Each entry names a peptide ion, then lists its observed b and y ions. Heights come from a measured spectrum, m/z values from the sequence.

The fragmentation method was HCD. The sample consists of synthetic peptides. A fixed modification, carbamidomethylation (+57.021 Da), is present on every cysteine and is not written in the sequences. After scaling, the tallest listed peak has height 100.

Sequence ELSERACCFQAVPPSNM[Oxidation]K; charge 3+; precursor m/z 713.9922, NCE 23
1451.641 | 8% (b12)
1352.572 | 5% (b11)
1281.535 | 2% (b10)
1153.476 | 4% (b9)
1006.408 | 2% (b8)
987.493 | 2% (y9)
949.421 | 5% (y16(2+))
905.905 | 1% (y15(2+))
859.434 | 9% (y8)
846.377 | 3% (b7)
788.397 | 9% (y7)
726.324 | 13% (b12(2+))
689.329 | 100% (y6)
686.347 | 3% (b6)
676.790 | 50% (b11(2+))
641.271 | 20% (b10(2+))
615.310 | 2% (b5)
592.276 | 4% (y5)
577.242 | 4% (b9(2+))
503.708 | 1% (b8(2+))
494.250 | 1% (y9(2+))
394.702 | 2% (y7(2+))
345.168 | 19% (y6(2+))
243.134 | 2% (b2)
147.113 | 1% (y1)

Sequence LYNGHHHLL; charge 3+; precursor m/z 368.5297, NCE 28
859.396 | 7% (b7)
827.427 | 19% (y7)
722.337 | 11% (b6)
713.384 | 33% (y6)
656.363 | 8% (y5)
585.278 | 4% (b5)
519.304 | 37% (y4)
495.749 | 100% (y8(2+))
486.744 | 20% (b8(2+))
430.202 | 49% (b7(2+))
414.217 | 75% (y7(2+))
382.245 | 38% (y3)
357.196 | 26% (y6(2+))
328.685 | 18% (y5(2+))
293.143 | 3% (b5(2+))
277.155 | 7% (b2)
260.156 | 2% (y4(2+))
245.186 | 38% (y2)
132.102 | 22% (y1)

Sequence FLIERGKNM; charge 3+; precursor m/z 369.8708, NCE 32
847.445 | 38% (y7)
844.504 | 2% (b7)
734.361 | 100% (y6)
716.409 | 37% (b6)
605.319 | 16% (y5)
480.768 | 29% (y8(2+))
424.226 | 77% (y7(2+))
367.684 | 10% (y6(2+))
358.708 | 30% (b6(2+))
303.163 | 2% (y5(2+))
264.101 | 17% (y2)
261.160 | 13% (b2)
150.058 | 32% (y1)

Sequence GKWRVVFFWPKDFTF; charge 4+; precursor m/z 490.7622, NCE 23
1206.657 | 3% (b9)
1020.578 | 5% (b8)
873.509 | 3% (b7)
847.454 | 24% (b13(2+))
773.919 | 6% (b12(2+))
754.377 | 19% (y6)
726.441 | 3% (b6)
716.406 | 4% (b11(2+))
603.832 | 36% (b9(2+))
598.987 | 38% (b14(3+))
565.305 | 20% (b13(3+))
516.282 | 5% (b12(3+))
510.793 | 41% (b8(2+))
437.258 | 12% (b7(2+))
402.891 | 15% (b9(3+))
377.692 | 7% (y6(2+))
363.724 | 7% (b6(2+))
267.134 | 3% (y2)
186.124 | 5% (b2)
166.086 | 100% (y1)

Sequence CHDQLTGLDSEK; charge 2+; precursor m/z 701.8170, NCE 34
1105.537 | 42% (y10)
990.510 | 20% (y9)
862.452 | 18% (y8)
812.336 | 14% (b7)
749.368 | 22% (y7)
648.320 | 23% (y6)
621.802 | 37% (y11(2+))
541.182 | 16% (b4)
478.214 | 14% (y4)
413.124 | 37% (b3)
363.187 | 42% (y3)
298.097 | 100% (b2)
147.113 | 84% (y1)

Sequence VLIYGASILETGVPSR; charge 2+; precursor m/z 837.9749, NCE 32
1462.790 | 22% (y14)
1349.706 | 84% (y13)
1186.643 | 100% (y12)
1129.621 | 22% (y11)
1058.584 | 52% (y10)
971.552 | 29% (y9)
858.468 | 74% (y8)
817.482 | 4% (b8)
745.384 | 36% (y7)
675.357 | 2% (y13(2+))
616.341 | 31% (y6)
515.294 | 14% (y5)
489.307 | 2% (b4)
458.272 | 5% (y4)
359.204 | 65% (y3)
326.244 | 26% (b3)
262.151 | 2% (y2)
213.160 | 83% (b2)
175.119 | 11% (y1)

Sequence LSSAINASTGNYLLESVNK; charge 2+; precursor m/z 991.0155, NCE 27
1622.838 | 15% (y15)
1509.754 | 100% (y14)
1395.711 | 47% (y13)
1324.674 | 95% (y12)
1237.642 | 35% (y11)
1136.595 | 38% (y10)
1079.573 | 15% (y9)
965.530 | 14% (y8)
934.473 | 6% (y18(2+))
811.923 | 5% (y15(2+))
802.467 | 19% (y7)
689.383 | 36% (y6)
657.357 | 25% (b7)
586.320 | 11% (b6)
576.299 | 43% (y5)
472.277 | 24% (b5)
447.256 | 52% (y4)
359.193 | 69% (b4)
288.155 | 21% (b3)
261.156 | 37% (y2)
201.123 | 36% (b2)
147.113 | 9% (y1)

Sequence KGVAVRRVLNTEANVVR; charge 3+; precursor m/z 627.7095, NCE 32
1114.621 | 4% (y10)
1015.553 | 5% (y9)
902.469 | 10% (y8)
877.013 | 3% (y16(2+))
854.005 | 35% (b16(2+))
848.502 | 2% (y15(2+))
804.471 | 38% (b15(2+))
798.968 | 2% (y14(2+))
788.426 | 12% (y7)
763.450 | 2% (y13(2+))
754.936 | 63% (b14(2+))
697.915 | 8% (b13(2+))
687.378 | 13% (y6)
662.396 | 18% (b12(2+))
635.865 | 9% (y11(2+))
611.399 | 2% (b6)
597.875 | 3% (b11(2+))
558.336 | 24% (y5)
547.351 | 5% (b10(2+))
490.330 | 3% (b9(2+))
487.299 | 6% (y4)
433.788 | 2% (b8(2+))
384.254 | 8% (b7(2+))
373.256 | 2% (y3)
356.229 | 5% (b4)
285.192 | 5% (b3)
274.187 | 5% (y2)
186.124 | 5% (b2)
175.119 | 100% (y1)

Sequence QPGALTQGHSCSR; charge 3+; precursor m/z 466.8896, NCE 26
932.400 | 4% (y8)
831.353 | 6% (y7)
703.294 | 22% (y6)
646.273 | 8% (y5)
635.802 | 4% (y12(2+))
587.275 | 62% (y11(2+))
558.764 | 6% (y10(2+))
523.246 | 76% (y9(2+))
509.214 | 22% (y4)
466.704 | 100% (y8(2+))
422.182 | 5% (y3)
416.180 | 13% (y7(2+))
352.151 | 9% (y6(2+))
323.640 | 8% (y5(2+))
262.151 | 1% (y2)
175.119 | 2% (y1)

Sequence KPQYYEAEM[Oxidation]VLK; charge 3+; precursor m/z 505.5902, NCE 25
1255.566 | 2% (b10)
1156.498 | 4% (b9)
1009.463 | 3% (b8)
998.486 | 1% (y8)
880.420 | 13% (b7)
835.423 | 30% (y7)
809.383 | 49% (b6)
706.380 | 100% (y6)
693.834 | 1% (y11(2+))
680.340 | 71% (b5)
635.343 | 53% (y5)
628.287 | 5% (b10(2+))
578.753 | 10% (b9(2+))
517.277 | 85% (b4)
506.301 | 30% (y4)
499.747 | 3% (y8(2+))
440.714 | 4% (b7(2+))
418.215 | 3% (y7(2+))
405.195 | 11% (b6(2+))
359.265 | 7% (y3)
354.214 | 12% (b3)
353.694 | 21% (y6(2+))
340.674 | 2% (b5(2+))
318.175 | 6% (y5(2+))
260.197 | 13% (y2)
253.654 | 1% (y4(2+))
226.155 | 11% (b2)
147.113 | 22% (y1)